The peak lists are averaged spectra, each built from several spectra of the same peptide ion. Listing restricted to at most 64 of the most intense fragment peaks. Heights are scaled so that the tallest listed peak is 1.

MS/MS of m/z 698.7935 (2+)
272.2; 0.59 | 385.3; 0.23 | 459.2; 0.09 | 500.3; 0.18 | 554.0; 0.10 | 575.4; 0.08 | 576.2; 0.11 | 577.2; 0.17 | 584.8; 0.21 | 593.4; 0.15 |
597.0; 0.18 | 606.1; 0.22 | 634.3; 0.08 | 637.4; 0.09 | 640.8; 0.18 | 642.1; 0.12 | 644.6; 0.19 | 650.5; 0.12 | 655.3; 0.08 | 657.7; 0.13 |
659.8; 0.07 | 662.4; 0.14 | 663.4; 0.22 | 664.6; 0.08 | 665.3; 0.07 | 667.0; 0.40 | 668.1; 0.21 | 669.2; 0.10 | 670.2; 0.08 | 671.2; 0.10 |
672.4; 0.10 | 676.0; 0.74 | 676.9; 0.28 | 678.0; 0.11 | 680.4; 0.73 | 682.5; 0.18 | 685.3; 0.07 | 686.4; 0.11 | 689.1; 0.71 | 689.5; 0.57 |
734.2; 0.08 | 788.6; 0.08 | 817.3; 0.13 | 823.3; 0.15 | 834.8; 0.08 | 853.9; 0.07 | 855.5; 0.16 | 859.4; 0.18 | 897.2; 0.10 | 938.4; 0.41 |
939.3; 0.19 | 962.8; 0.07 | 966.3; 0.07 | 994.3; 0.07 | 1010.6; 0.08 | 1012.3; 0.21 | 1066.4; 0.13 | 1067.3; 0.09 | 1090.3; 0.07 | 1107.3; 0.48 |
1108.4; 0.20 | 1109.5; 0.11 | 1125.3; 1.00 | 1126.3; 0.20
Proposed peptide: DAGSQDC(+57.02)YDIPR
Assignment confidence: very high
Also possible: n/a
Mods: carbamidomethylation on C7; Calculated mass: 1395.5725 Da; Bond coverage: 7 of 11; Order not fixed by the main ion series: D1-S4, P11-R12
Annotation:
* 1125.3 = b10+
* 272.2 = y2+
* 689.5 = prec-H2O++
* 938.4 = y7+
* 385.3 = y3+
* 663.4 = y5+
* 1012.3 = b9+
* 1126.3 = b10+ isotope
* 939.3 = y7+ isotope
* 500.3 = y4+
* 823.3 = y6+
* 1066.4 = y8+
* 897.2 = b8+
* 459.2 = b5+
* 1067.3 = y8+ isotope
* 734.2 = b7+
* 664.6 = y5+ isotope
* 994.3 = b9-H2O+

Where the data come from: Taxonomy: Rattus norvegicus. For these spectra the fragmentation method was CID. MS2 resolution: low (0.5 m/z tolerance).